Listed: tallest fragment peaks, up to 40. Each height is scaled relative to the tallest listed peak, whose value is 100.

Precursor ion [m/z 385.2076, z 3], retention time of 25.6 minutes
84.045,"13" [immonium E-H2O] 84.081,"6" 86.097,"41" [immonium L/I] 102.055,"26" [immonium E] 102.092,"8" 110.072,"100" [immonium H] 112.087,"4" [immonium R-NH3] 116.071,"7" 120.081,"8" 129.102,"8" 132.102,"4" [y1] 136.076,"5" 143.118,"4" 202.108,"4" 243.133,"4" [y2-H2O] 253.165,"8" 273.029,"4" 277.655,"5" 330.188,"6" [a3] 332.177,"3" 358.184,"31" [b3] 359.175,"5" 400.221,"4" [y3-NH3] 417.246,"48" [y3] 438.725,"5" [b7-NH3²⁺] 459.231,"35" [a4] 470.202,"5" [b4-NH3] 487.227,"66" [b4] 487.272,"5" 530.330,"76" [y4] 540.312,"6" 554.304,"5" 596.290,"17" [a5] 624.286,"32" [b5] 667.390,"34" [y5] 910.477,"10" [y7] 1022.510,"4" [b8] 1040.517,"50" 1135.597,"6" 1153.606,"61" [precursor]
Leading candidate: RSNEHIREL (confidence 99%)
Modifications: none; Elemental formula: C47H80N18O16; Matched intensity: 81%; Taxon: Homo sapiens; Precursor neutral mass: 1152.601 Da; Order not shown by the fragments: R1-S2, R7-E8

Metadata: Species: Homo sapiens. Experimental condition: extract: MHC class I immunoprecipitated peptides. No enzymatic digestion preceded the measurement of these peptides. Spectra were acquired on orbitrap.